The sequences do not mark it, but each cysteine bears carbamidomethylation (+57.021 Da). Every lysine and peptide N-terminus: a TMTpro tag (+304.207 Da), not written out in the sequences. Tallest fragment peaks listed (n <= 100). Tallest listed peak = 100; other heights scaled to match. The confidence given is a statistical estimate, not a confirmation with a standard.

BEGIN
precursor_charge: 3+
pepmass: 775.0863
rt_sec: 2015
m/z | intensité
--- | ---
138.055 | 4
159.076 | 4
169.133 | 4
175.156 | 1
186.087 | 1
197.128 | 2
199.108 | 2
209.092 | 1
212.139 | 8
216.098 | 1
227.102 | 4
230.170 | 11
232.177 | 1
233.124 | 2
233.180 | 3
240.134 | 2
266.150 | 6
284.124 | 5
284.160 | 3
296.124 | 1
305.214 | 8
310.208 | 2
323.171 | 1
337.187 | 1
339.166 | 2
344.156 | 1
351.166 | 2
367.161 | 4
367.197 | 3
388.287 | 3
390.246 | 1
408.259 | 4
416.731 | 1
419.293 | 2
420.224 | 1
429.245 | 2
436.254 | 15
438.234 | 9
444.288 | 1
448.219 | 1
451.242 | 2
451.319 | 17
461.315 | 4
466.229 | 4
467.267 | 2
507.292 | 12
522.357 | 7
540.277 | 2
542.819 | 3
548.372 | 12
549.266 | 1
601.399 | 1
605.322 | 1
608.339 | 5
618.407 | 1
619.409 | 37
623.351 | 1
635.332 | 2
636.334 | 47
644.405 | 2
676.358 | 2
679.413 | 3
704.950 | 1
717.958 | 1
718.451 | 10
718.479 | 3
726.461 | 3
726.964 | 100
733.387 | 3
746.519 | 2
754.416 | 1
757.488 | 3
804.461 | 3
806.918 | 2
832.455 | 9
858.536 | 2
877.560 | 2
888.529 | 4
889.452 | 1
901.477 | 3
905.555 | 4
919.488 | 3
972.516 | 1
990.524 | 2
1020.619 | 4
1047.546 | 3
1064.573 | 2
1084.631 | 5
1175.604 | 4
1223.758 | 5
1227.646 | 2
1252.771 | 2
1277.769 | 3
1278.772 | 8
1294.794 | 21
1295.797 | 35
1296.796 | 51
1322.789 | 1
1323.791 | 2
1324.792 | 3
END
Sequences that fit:
#1 MAEPVSAGQPEGM[+15.9949]VPAK, probability 0.90
Modifications: oxidation on M13; Molecular formula: C88[13C]14H169N21[15N]4O31S2; Calculated monoisotopic mass: 2322.2209 Da; Precursor error: +7.0 ppm; Bonds covered: 13 of 16; Neutral mass: 2322.237 Da; Order not shown by the fragments: P10-M13
Fragment ions:
m/z 636.334: b3
m/z 619.409: y3
m/z 451.319: y1
m/z 436.254: b1
m/z 507.292: b2
m/z 832.455: b5
m/z 305.214: cleaved tag
m/z 522.357: y2
m/z 266.150: int. PVS-H2O
m/z 284.124: int. PEG
m/z 1084.631: y8-CH4SO
m/z 608.339: a3
m/z 1175.604: b9
m/z 408.259: a1
m/z 919.488: b6
m/z 1047.546: b8
m/z 901.477: b6-H2O
m/z 733.387: b4
m/z 284.160: int. PVS
m/z 718.479: y4
m/z 804.461: a5
m/z 310.208: y3 2+
m/z 990.524: b7
m/z 858.536: y6-CH4SO
m/z 540.277: int. PVSAGQ
m/z 972.516: b7-H2O
m/z 216.098: int. SAG
m/z 344.156: int. SAGQ
m/z 601.399: y3-H2O

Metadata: The sample under study is from Rattus norvegicus. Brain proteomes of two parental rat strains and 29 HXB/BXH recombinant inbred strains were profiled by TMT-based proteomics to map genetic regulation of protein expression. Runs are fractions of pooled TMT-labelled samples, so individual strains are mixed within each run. Proteolytic enzyme: trypsin. Mass spectrometer: Orbitrap Fusion. Fragmentation method: HCD.